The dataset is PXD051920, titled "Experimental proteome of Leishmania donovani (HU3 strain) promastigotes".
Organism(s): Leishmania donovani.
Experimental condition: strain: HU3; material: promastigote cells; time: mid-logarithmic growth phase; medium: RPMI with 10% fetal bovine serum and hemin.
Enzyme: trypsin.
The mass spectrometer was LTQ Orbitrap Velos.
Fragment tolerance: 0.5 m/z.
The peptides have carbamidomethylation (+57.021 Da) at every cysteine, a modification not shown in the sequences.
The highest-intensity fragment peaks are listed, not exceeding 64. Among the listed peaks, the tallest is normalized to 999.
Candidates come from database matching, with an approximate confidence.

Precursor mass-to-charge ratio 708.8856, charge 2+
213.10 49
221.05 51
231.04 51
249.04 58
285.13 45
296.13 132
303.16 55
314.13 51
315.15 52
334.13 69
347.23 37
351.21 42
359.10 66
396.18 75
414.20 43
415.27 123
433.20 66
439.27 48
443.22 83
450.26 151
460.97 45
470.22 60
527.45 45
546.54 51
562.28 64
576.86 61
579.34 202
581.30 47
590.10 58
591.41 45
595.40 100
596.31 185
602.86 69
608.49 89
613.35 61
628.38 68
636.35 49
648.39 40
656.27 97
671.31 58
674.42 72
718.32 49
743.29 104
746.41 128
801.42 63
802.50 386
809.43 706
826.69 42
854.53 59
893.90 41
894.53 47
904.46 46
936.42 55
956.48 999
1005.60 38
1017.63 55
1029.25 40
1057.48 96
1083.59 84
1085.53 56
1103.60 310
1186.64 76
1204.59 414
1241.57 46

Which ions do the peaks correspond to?
y2 +KR	303.16
y3 +F	450.26
y4 +E	579.34
y6 +TE	809.43
y7 +F	956.48
y8 +F	1103.60
y9 +T	1204.59
y9 2+	602.86
b2 +LV	213.10
b3 +T	314.13
b5 +FF	608.49
y2-H2O	285.13
y4-NH3	562.28
y8-H2O	1085.53
y9-H2O	1186.64
b3-H2O	296.13
b4-H2O	443.22

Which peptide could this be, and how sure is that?
LVTFFTEEFKR [very high, 99%]